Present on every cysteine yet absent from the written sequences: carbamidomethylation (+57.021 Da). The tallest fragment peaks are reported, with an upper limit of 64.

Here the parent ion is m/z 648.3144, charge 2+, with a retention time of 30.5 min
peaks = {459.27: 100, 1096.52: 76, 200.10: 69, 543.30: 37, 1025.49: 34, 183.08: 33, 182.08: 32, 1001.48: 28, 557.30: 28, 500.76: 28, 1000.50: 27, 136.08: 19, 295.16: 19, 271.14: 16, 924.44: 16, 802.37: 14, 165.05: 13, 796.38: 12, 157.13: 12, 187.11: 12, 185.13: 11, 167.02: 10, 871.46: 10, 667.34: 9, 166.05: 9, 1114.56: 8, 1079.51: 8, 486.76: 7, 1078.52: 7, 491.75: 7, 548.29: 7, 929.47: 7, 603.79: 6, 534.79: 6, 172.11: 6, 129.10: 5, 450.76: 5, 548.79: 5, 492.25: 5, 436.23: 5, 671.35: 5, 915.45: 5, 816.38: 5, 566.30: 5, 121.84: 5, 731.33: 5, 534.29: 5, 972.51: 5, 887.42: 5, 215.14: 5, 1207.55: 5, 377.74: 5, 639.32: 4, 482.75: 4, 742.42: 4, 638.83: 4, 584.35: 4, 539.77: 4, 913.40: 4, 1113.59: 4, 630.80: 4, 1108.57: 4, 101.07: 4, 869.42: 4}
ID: AQATQERTDLY [99%]
Elemental formula: C54H86N16O21; Mass error: -0.8 ppm; Cleavages seen: 7 of 10; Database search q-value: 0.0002; From protein: Structural maintenance of chromosomes protein 3 (SMC3, Q9UQE7); Protein positions: 366-376; Order not shown by the fragments: A1-Q2, R7-D9
Explained peaks:
182.08 y(1) +Y
295.16 y(2) +L
667.34 y(5) +RTD
796.38 y(6) +E
924.44 y(7) +Q
1025.49 y(8) +T
1096.52 y(9) +A
200.10 b(2) +AQ
271.14 b(3) +A
1078.52 y(9)-18
1079.51 y(9)-17
1207.55 y(10)-17
603.79 y(10)-18(2+)
183.08 b(2)-17
172.11 a(2)
101.07 imm. Q
136.08 imm. Y

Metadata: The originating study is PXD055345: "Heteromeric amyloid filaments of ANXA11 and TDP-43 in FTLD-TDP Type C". This one is from Homo sapiens. Sample details: material: prefrontal cortex, sarkosyl-insoluble filament extract; clinical group: FTLD-TDP type C; extract: sarkosyl-insoluble, chymotrypsin digest; fraction: 1. Enzymatic digestion was performed using chymotrypsin. Instrument: Q Exactive Plus (fragmentation by HCD).